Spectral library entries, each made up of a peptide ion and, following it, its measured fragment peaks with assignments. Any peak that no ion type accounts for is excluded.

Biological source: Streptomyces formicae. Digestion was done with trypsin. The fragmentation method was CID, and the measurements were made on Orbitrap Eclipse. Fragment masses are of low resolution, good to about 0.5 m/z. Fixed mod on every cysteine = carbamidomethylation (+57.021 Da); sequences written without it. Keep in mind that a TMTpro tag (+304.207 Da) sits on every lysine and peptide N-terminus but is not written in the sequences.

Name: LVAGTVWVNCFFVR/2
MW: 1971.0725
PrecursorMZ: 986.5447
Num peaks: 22
390.32 16 a1
418.30 44 b1
517.36 26 b2
588.39 36 b3
746.49 19 b5
827.47 11 b6-H2O
842.46 13 y6
845.55 31 b6
977.53 13 p-H2O(2+)
1031.68 14 b7
1127.55 61 y8
1130.70 16 b8
1226.63 28 y9
1244.68 8 b9
1327.72 18 y10
1384.71 99 y11
1385.68 21 y11 isotope
1455.77 100 y12
1456.76 14 y12 isotope
1554.81 94 y13
1555.62 9 y13 isotope
1797.97 14 b13
Confidence: 99%

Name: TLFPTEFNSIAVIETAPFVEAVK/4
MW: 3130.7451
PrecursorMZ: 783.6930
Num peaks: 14
451.31 100 y1
452.31 25 y1 isotope
550.36 38 y2
551.28 13 y2 isotope
621.34 16 y3
666.45 11 b3
750.33 12 y4
754.35 12 y11(2+) or b11-H2O(2+)
763.34 17 b4 or b11(2+)
812.95 18 b12(2+)
869.98 55 b13(2+)
934.47 34 b14(2+)
984.98 59 b15(2+)
1020.34 11 b16(2+)
Confidence: 99%